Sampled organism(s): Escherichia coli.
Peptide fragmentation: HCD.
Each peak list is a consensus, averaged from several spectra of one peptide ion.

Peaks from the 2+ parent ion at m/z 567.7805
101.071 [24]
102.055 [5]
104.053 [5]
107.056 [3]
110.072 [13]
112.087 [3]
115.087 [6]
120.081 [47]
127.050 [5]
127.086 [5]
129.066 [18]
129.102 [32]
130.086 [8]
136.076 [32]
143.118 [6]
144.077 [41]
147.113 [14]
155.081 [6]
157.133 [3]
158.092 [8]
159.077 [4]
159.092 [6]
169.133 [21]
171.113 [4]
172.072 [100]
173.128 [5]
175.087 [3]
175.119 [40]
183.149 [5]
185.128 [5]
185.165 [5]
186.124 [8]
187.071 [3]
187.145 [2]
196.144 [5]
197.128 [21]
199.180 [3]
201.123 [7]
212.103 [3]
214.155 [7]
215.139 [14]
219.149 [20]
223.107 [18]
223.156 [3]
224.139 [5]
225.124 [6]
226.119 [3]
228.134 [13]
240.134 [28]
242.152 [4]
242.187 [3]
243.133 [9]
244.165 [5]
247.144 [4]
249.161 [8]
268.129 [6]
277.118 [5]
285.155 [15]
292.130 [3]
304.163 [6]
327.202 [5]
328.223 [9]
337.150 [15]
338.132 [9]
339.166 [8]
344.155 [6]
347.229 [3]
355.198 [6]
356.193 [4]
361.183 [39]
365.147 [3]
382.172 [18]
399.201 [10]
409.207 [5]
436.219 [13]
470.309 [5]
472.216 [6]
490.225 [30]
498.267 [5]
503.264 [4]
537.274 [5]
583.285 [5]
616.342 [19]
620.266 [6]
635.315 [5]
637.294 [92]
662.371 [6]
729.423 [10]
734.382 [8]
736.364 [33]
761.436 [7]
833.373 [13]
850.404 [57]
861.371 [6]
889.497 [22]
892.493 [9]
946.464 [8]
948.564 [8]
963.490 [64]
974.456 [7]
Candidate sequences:
1. [+43.0058]-QLNVFEGER (very high, 99%)
Mods: carbamylation on the N-terminus | Formula: C48H75N15O17 | Explained intensity: 56% | Bonds covered: 8 of 8 | Protein match: DNA-directed RNA polymerase subunit beta' (rpoC, P0A8T7) | Organism: Escherichia coli | Residues the ladder does not order: none
Labelled peaks: 101.071 (Imm-Q), 102.055 (Imm-E), 112.087 (Imm-R-NH3), 120.081 (Imm-F), 144.077 (a1), 158.092 (y1-NH3), 159.077 (int. EG-CO), 172.072 (b1), 175.119 (y1), 187.071 (int. EG), 219.149 (int. VF-CO), 228.134 (int. LN), 247.144 (int. VF), 268.129 (b2-NH3), 277.118 (int. FE), 285.155 (b2), 304.163 (y2), 327.202 (int. LNV), 344.155 (y3-NH3), 361.183 (y3), 382.172 (b3-NH3), 399.201 (b3), 472.216 (y4-H2O), 490.225 (y4), 498.267 (b4), 620.266 (y5-NH3), 637.294 (y5), 736.364 (y6), 833.373 (y7-NH3), 850.404 (y7), 946.464 (y8-NH3), 963.490 (y8)